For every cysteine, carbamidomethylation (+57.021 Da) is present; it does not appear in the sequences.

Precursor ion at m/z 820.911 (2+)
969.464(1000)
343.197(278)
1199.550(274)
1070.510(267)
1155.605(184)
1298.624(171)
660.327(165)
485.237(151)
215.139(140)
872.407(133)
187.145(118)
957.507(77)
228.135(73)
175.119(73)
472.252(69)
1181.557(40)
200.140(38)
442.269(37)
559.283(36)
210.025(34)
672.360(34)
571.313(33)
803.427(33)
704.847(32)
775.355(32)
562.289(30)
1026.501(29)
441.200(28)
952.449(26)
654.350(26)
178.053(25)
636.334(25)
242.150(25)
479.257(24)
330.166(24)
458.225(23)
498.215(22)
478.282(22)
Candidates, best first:
#1 TLQVETPPDTSPAER 99%
Mods: none
Elemental formula: C69H113N19O27
Bond coverage: 11 of 14
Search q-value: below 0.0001
From protein: TetR family transcriptional regulator (RAM_04855, A0A9R0U6E1)
Residues: 68-82
Organism: Amycolatopsis mediterranei
Neutral mass: 1639.807 Da
Residues the ladder does not order: T1-L2, P12-E14
Ions assigned: 175.119: y1; 472.252: y4; 559.283: y5; 660.327: y6; 775.355: y7; 872.407: y8; 969.464: y9; 485.237: y9²⁺; 1070.510: y10; 1199.550: y11; 1298.624: y12; 215.139: b2; 343.197: b3; 442.269: b4; 571.313: b5; 672.360: b6; 952.449: y9-NH3; 1181.557: y11-H2O; 704.847: y13-H2O²⁺; 654.350: b6-H2O; 187.145: a2; 200.140: int. QV-CO; 228.135: int. QV; 242.150: int. LQ; 330.166: int. VET; 458.225: int. QVET

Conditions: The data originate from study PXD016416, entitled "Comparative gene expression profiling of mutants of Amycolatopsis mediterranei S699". Sampled organism(s): Amycolatopsis mediterranei S699. Sample details: material: cells. The protease used was trypsin. For these measurements the instrument was Q Exactive.